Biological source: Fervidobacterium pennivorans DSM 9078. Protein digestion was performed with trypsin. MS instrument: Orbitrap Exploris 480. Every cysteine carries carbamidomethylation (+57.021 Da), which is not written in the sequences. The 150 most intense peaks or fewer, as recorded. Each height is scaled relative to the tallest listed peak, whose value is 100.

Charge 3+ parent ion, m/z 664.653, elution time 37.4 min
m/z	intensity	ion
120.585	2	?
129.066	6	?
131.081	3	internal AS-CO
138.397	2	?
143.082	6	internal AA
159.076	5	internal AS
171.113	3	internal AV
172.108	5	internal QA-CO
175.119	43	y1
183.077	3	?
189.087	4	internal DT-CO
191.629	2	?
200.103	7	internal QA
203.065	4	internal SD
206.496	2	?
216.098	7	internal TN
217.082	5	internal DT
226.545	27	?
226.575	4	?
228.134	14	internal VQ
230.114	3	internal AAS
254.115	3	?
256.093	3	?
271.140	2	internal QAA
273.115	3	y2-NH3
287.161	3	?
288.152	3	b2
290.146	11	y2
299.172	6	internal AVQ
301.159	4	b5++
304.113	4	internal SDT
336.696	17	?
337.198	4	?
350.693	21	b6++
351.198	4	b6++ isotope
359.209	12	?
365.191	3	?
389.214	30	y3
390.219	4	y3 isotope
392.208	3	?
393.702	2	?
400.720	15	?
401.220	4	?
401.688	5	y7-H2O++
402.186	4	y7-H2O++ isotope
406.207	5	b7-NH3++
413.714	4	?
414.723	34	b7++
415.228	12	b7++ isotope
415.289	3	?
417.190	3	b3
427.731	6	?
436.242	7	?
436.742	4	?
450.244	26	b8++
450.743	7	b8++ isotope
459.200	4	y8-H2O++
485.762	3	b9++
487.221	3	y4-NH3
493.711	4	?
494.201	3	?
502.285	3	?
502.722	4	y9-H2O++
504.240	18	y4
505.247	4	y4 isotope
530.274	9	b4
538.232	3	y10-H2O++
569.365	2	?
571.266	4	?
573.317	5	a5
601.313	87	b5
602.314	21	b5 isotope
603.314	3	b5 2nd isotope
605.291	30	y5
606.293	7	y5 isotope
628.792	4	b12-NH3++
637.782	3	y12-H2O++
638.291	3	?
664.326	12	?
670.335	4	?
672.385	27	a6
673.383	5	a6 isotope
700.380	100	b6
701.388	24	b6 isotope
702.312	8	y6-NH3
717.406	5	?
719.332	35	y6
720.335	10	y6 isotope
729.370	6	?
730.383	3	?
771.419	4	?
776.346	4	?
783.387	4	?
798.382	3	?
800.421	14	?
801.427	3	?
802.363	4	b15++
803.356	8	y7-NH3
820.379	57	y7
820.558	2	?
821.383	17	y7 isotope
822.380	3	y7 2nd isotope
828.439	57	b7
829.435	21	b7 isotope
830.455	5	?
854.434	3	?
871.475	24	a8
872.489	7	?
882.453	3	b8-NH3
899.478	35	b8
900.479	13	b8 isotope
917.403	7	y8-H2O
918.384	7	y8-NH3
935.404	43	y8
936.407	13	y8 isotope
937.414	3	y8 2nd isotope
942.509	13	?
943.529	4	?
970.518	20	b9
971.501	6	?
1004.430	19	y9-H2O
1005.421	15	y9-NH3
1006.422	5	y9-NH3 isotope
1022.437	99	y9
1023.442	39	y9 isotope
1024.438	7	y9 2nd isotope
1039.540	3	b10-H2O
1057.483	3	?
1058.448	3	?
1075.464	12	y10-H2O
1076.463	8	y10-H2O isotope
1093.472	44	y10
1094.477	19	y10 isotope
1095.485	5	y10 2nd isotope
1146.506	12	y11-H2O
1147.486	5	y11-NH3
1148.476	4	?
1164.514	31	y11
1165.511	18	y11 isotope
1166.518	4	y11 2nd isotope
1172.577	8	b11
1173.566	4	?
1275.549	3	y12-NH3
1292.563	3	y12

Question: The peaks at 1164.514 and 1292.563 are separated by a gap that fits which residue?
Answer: Gap: 128.049 | Match: glutamine (Q) | Residue mass: 128.059

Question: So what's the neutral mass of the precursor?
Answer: It is 1990.937 Da, since (m/z − 1.00728) × 3 gives that value.

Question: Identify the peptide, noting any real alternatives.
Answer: MRELAVQAASDTNTDVDR
Confidence: 0.99

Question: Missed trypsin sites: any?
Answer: The sequence shows 1: after R2.

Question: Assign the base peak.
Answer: Assignment for m/z 700.380: b6, i.e. the first 6 residues (MRELAV), charge 1+.

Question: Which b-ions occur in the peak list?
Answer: b2, b3, b4, b5, b6, b7, b8, b9, b11 and b15.